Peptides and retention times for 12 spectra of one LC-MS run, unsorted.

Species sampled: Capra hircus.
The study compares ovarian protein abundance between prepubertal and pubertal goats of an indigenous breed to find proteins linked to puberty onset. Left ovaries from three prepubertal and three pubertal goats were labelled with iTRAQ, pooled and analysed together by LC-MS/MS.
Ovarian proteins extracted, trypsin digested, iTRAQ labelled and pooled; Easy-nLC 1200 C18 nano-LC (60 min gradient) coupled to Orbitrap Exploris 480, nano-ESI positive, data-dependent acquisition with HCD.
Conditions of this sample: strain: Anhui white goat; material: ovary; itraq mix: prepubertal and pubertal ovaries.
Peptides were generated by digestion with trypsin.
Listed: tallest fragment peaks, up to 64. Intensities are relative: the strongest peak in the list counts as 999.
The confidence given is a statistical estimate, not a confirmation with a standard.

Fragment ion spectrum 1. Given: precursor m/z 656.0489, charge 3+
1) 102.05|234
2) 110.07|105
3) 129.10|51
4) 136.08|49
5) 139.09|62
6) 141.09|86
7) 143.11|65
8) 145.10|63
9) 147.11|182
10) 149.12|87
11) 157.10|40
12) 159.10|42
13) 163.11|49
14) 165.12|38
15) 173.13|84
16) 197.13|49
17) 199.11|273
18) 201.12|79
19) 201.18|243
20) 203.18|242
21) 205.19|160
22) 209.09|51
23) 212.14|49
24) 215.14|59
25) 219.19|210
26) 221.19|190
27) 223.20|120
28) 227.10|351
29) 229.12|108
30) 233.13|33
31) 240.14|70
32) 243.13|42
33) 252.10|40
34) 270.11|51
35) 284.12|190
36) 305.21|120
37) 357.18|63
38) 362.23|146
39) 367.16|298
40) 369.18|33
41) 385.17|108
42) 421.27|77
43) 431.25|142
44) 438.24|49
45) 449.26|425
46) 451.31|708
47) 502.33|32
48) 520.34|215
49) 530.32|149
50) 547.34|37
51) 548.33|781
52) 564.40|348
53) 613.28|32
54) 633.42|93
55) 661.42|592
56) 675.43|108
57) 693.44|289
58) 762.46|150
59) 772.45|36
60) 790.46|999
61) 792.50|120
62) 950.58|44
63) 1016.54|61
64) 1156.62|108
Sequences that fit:
1) (+304.21)-GSVLEPEGTVEIK(+304.21) (firm, 99%)
Peaks accounted for: y1 +K(+304.21) 451.31, y2 +I 564.40, y3 +E 693.44, y6 +GTV 950.58, b1 +(+304.21)-G 362.23, b2 +S 449.26, b3 +V 548.33, b4 +L 661.42, b5 +E 790.46, b7 +PE 1016.54, y3-18 675.43, b2-18 431.25, b3-18 530.32, b5-18 772.45, b9-18 1156.62, a2 421.27, a3 520.34, a4 633.42, a5 762.46, int TV-28 173.13, int EP-28 199.11, int TV 201.12, int EP-18 209.09, int LE-28 215.14, int EP 227.10, int VE 229.12, int LE 243.13, int PEG 284.12, int PEGT 385.17, int PEGTVE 613.28, immonium E 102.05, intact tag 305.21
tR = 40.8 min

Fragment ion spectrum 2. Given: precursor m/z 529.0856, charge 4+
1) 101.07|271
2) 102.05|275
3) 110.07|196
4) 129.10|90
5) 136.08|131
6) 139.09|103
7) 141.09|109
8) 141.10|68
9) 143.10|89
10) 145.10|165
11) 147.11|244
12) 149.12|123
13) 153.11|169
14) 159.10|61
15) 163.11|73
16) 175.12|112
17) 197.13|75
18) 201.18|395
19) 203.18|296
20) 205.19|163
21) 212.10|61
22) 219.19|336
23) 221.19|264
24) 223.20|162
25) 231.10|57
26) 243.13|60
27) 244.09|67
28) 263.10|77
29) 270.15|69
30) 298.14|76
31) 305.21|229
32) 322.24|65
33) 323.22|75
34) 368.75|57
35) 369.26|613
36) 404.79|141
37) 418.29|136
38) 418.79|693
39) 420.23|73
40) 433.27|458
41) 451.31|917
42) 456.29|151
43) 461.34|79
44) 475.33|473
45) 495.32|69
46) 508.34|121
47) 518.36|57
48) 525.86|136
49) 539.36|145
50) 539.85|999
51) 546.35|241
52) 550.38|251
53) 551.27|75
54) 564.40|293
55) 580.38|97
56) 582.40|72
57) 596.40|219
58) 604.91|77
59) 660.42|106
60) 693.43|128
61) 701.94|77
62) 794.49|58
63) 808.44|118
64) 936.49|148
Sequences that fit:
1) (+304.21)-K(+304.21)VLELQTELK(+304.21) (firm, 99%)
Peaks accounted for: y1 +K(+304.21) 451.31, y2 +L 564.40, y3 +E 693.43, y4 +T 794.49, b1^2 +(+304.21)-K(+304.21) 369.26, b2^2 +V 418.79, b3^2 +L 475.33, b4^2 +E 539.85, b5^2 +L 596.40, b6^2 +Q 660.42, b7-18^2 701.94, immonium Q 101.07, immonium E 102.05, intact tag 305.21
tR = 42.4 min

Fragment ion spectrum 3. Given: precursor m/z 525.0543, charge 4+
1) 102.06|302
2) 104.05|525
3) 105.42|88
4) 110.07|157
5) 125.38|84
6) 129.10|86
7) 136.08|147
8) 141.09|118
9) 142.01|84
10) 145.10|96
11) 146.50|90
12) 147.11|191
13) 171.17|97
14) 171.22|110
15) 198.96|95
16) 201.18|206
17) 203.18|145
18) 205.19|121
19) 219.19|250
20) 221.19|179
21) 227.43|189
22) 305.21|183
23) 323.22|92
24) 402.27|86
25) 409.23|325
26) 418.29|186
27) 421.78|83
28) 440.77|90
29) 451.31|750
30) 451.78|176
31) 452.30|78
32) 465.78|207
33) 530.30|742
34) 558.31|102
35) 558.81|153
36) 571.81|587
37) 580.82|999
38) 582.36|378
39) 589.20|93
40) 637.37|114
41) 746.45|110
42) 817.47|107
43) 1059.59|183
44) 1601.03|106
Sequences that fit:
1) (+304.21)-RMPQLETLEIMK(+304.21) (firm, 99%)
Peaks accounted for: y1 +K(+304.21) 451.31, y2 +M 582.36, b4 817.47, b4^2 409.23, b5^2 +L 465.78, b6 +E 1059.59, b6^2 530.30, b7^2 +T 580.82, b8^2 +L 637.37, b7-18^2 571.81, immonium E 102.06, immonium M 104.05
tR = 46.1 min

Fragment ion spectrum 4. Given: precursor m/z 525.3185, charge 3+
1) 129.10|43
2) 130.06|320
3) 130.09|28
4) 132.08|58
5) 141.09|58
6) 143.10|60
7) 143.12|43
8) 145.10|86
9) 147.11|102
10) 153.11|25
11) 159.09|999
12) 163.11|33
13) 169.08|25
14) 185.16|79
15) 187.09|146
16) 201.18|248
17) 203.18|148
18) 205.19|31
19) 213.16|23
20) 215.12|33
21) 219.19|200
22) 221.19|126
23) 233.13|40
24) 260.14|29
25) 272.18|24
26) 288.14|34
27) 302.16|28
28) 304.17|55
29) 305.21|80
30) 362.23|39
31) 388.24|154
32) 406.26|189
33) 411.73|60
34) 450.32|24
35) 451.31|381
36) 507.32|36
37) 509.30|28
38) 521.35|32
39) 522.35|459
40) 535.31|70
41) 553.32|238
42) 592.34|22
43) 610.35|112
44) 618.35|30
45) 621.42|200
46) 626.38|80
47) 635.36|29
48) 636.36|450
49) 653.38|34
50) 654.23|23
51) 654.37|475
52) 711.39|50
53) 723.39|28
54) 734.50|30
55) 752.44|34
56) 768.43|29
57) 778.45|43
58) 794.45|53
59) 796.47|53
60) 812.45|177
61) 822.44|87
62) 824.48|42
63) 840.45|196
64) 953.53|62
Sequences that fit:
1) (+304.21)-TFTWLVAK(+304.21) (firm, 99%)
Peaks accounted for: y1 +K(+304.21) 451.31, y2 +A 522.35, y3 +V 621.42, y4 +L 734.50, b1 +(+304.21)-T 406.26, b2 +F 553.32, b3 +T 654.37, b4 +W 840.45, b5 +L 953.53, b2-18 535.31, b3-18 636.36, b4-18 822.44, a3 626.38, a4 812.45, int LV-28 185.16, int LV 213.16, immonium W 159.09, intact tag 305.21
tR = 51.5 min

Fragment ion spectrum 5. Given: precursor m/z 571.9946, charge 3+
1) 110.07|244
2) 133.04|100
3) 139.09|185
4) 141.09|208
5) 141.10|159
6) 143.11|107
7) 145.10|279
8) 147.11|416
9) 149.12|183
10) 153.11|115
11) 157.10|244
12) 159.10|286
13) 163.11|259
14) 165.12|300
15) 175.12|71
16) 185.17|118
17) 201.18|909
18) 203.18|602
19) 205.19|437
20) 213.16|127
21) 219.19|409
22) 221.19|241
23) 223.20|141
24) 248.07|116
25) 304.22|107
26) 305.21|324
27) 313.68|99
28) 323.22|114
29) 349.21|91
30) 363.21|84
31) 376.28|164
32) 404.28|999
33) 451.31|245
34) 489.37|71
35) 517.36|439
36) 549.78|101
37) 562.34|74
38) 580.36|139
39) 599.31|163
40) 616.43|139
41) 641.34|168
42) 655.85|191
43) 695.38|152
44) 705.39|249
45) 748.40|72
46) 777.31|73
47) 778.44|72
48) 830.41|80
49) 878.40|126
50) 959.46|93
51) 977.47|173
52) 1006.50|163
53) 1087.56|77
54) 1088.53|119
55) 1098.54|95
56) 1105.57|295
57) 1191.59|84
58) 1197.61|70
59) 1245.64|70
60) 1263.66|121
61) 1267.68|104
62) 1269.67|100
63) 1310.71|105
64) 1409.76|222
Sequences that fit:
1) (+304.21)-VLVSC(+57.02)RDEK(+304.21) (firm, 99%)
Peaks accounted for: y1 +K(+304.21) 451.31, y2 +E 580.36, y3 +D 695.38, y6 +SC(+57.02)R 1098.54, y6^2 549.78, y7 +V 1197.61, y7^2 599.31, y8 +L 1310.71, y8^2 655.85, b1 +(+304.21)-V 404.28, b2 +L 517.36, b3 +V 616.43, b8 1263.66, y2-18 562.34, b8-18 1245.64, a1 376.28, a2 489.37, immonium C(cam) 133.04, intact tag 305.21
tR = 28.3 min

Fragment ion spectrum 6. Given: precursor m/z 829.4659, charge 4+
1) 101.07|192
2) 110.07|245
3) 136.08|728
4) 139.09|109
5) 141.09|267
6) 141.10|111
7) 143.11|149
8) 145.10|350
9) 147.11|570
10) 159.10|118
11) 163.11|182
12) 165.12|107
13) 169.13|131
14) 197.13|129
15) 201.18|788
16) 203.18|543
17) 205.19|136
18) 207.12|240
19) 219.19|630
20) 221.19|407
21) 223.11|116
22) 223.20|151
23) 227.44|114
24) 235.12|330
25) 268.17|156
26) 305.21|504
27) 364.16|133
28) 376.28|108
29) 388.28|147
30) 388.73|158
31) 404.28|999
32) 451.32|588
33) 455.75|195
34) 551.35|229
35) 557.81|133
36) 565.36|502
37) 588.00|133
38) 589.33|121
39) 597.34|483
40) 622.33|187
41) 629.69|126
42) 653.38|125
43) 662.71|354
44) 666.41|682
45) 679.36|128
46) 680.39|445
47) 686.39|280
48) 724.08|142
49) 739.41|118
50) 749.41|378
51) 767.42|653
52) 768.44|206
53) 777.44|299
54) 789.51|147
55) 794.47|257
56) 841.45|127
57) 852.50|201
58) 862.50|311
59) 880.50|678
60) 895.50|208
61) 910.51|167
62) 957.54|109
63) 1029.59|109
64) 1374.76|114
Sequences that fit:
1) (+304.21)-VFESLPHENK(+304.21)PVALTSYQTNK(+304.21) (firm, 99%)
Peaks accounted for: y1 +K(+304.21) 451.32, y2 +N 565.36, y3 +T 666.41, y4 +Q 794.47, y5 +Y 957.54, y12^3 653.38, b1 +(+304.21)-V 404.28, b2 +F 551.35, b3 +E 680.39, b4 +S 767.42, b5 +L 880.50, b7^2 +PH 557.81, b8^2 +E 622.33, b9^2 +N 679.36, b10^2 +K(+304.21) 895.50, b10^3 597.34, b11^3 +P 629.69, b12^3 +V 662.71, b13^3 +A 686.39, b14^3 +L 724.08, y4-17 777.44, y4-18^2 388.73, b4-18 749.41, b5-18 862.50, a1 376.28, int PV-28 169.13, int PV 197.13, int PH-28 207.12, int PH 235.12, int PVA 268.17, int PHE 364.16, int PHENK(+304.21) 910.51, immonium Q 101.07, immonium H 110.07, immonium Y 136.08, intact tag 305.21
tR = 42.6 min

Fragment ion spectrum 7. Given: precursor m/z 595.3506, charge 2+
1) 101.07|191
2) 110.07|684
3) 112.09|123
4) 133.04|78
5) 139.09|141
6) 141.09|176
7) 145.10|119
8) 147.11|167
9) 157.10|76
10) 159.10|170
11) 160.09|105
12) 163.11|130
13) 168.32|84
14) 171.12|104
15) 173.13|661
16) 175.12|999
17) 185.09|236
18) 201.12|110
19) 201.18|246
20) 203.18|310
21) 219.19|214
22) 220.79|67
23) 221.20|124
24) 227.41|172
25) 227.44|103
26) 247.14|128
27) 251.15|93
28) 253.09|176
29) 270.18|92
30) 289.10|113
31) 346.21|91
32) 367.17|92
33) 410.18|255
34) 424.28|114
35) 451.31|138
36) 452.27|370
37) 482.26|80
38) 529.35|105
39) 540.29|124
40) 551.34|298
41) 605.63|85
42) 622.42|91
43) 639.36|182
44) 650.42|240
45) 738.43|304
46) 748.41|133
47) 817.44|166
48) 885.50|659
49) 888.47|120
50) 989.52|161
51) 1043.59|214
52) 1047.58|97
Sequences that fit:
1) (+304.21)-FVVIHDR (good, 85%)
Peaks accounted for: y1 +R 175.12, y4 +IHD 540.29, y5 +V 639.36, y6 +V 738.43, b1 +(+304.21)-F 452.27, b2 +V 551.34, b3 +V 650.42, y3-17 410.18, a1 424.28, a3 622.42, immonium H 110.07, immonium R-17 112.09
tR = 33.5 min

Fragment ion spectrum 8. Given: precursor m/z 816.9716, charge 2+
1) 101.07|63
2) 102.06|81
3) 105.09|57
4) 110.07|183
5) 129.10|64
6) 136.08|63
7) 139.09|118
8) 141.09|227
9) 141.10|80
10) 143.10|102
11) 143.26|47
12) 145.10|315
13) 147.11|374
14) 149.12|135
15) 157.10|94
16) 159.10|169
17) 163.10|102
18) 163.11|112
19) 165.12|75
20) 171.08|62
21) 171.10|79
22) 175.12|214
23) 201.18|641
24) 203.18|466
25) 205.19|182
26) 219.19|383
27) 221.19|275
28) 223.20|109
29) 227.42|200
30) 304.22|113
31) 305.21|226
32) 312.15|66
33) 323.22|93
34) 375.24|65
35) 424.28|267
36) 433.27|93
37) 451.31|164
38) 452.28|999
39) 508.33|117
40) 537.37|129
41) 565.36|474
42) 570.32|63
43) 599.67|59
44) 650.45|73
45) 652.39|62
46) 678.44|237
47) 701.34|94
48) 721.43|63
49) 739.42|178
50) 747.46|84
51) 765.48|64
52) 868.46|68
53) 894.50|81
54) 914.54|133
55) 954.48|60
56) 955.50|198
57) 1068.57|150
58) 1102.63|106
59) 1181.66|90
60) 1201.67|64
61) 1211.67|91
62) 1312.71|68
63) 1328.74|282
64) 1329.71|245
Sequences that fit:
1) (+304.21)-FLLSESGSGK(+304.21) (firm, 99%)
Peaks accounted for: y1 +K(+304.21) 451.31, y2 +G 508.33, y4 +GS 652.39, y5 +S 739.42, y6 +E 868.46, y7 +S 955.50, y8 +L 1068.57, y9 +L 1181.66, b1 +(+304.21)-F 452.28, b2 +L 565.36, b3 +L 678.44, b4 +S 765.48, b5 +E 894.50, b4-18 747.46, a1 424.28, a2 537.37, a3 650.45, immonium E 102.06, intact tag 305.21
tR = 40.7 min

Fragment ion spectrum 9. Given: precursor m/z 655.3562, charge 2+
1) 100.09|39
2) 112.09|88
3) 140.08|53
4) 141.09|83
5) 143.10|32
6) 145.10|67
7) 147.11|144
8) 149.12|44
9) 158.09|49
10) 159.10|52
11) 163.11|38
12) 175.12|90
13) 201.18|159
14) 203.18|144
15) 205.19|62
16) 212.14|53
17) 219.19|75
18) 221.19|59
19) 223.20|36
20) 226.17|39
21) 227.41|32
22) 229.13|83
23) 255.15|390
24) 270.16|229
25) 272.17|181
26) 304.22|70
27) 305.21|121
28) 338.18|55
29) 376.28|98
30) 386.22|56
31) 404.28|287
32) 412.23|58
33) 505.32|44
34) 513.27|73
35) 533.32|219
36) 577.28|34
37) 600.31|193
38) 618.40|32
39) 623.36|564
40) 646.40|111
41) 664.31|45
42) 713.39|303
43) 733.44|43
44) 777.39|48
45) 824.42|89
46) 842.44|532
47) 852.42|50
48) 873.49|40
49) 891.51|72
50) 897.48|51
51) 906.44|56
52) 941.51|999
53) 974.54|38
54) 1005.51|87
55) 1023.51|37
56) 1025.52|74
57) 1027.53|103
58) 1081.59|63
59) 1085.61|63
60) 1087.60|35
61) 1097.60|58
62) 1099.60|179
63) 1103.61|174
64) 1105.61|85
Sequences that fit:
1) (+304.21)-VELSTGM(+15.99)PR (firm, 99%)
Peaks accounted for: y1 +R 175.12, y2 +P 272.17, y5 +TGM(+15.99) 577.28, y6 +S 664.31, y7 +L 777.39, y8 +E 906.44, b1 +(+304.21)-V 404.28, b2 +E 533.32, b3 +L 646.40, b4 +S 733.44, b6 +TG 891.51, y1-17 158.09, y2-17 255.15, y4-64 412.23, y6-64 600.31, y7-64 713.39, y8-64 842.44, b6-18 873.49, a1 376.28, a2 505.32, a3 618.40, parent-64^2 623.36, immonium R-17 112.09
tR = 29.9 min

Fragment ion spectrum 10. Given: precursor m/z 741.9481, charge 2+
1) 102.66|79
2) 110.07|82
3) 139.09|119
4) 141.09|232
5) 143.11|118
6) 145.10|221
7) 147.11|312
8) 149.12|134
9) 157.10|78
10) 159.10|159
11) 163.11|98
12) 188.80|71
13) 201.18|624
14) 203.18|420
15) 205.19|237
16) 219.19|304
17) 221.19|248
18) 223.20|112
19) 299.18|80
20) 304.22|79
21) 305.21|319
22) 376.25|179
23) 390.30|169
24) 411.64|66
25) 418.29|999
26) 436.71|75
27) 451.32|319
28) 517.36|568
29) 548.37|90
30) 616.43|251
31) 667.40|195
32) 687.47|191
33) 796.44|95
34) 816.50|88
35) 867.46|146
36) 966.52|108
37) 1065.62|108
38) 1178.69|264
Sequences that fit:
1) (+304.21)-LVVAESEK(+304.21) (firm, 99%)
Peaks accounted for: y1 +K(+304.21) 451.32, y3 +SE 667.40, y4 +E 796.44, y5 +A 867.46, y7 +VV 1065.62, b1 +(+304.21)-L 418.29, b2 +V 517.36, b3 +V 616.43, b4 +A 687.47, b5 +E 816.50, a1 390.30
tR = 35.2 min

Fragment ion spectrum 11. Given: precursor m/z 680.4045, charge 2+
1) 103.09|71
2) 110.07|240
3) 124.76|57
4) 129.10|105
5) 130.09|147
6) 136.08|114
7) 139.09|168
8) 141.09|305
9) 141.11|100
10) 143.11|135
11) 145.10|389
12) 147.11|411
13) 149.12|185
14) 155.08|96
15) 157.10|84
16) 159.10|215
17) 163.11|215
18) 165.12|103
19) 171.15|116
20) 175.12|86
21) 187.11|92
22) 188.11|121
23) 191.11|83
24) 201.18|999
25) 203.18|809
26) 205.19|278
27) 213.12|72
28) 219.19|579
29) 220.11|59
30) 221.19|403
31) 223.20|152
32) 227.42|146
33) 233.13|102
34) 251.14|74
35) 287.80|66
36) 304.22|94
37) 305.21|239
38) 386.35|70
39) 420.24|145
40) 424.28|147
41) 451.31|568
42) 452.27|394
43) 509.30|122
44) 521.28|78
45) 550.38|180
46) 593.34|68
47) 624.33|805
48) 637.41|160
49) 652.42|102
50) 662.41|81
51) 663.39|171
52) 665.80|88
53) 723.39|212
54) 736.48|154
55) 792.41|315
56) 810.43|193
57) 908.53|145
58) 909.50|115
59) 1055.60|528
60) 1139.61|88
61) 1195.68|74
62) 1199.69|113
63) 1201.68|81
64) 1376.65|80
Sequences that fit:
1) (+304.21)-FGDVSVK(+304.21) (firm, 99%)
Peaks accounted for: y1 +K(+304.21) 451.31, y2 +V 550.38, y3 +S 637.41, y4 +V 736.48, y6 +GD 908.53, b1 +(+304.21)-F 452.27, b2 +G 509.30, b3 +D 624.33, b4 +V 723.39, b5 +S 810.43, b6 +V 909.50, b5-18 792.41, a1 424.28, intact tag 305.21
tR = 36.6 min

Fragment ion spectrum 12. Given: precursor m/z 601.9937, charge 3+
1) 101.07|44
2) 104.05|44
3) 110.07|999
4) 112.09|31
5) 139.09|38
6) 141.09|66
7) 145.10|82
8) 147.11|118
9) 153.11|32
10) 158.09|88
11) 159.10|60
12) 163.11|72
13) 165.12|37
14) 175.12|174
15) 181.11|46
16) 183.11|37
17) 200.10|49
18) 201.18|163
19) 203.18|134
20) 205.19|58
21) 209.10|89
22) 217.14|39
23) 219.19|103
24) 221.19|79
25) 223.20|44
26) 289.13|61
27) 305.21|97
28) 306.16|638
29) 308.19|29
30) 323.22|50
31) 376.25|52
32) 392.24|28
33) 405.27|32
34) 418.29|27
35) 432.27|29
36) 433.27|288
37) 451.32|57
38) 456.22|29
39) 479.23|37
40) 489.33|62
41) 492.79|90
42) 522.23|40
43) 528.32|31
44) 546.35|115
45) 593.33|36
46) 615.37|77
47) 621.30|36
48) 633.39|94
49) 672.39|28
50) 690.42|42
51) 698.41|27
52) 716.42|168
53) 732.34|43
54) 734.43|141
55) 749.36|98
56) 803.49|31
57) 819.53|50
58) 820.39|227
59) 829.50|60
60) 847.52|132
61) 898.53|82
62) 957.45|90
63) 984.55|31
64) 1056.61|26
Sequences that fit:
1) (+304.21)-QISTLHAQVTDMR (firm, 99%)
Peaks accounted for: y1 +R 175.12, y2 +M 306.16, y4 +TD 522.23, y5 +V 621.30, y6 +Q 749.36, y7 +A 820.39, y8 +H 957.45, y8^2 479.23, b1 +(+304.21)-Q 433.27, b2 +I 546.35, b3 +S 633.39, b4 +T 734.43, b5 +L 847.52, b6^2 +H 492.79, b7^2 +A 528.32, y1-17 158.09, y2-17 289.13, y6-17 732.34, b3-18 615.37, b4-18 716.42, b5-18 829.50, a1 405.27, a5 819.53, int HA-28 181.11, int AQ 200.10, int HA 209.10, immonium Q 101.07, immonium M 104.05, immonium H 110.07, immonium R-17 112.09
tR = 34.1 min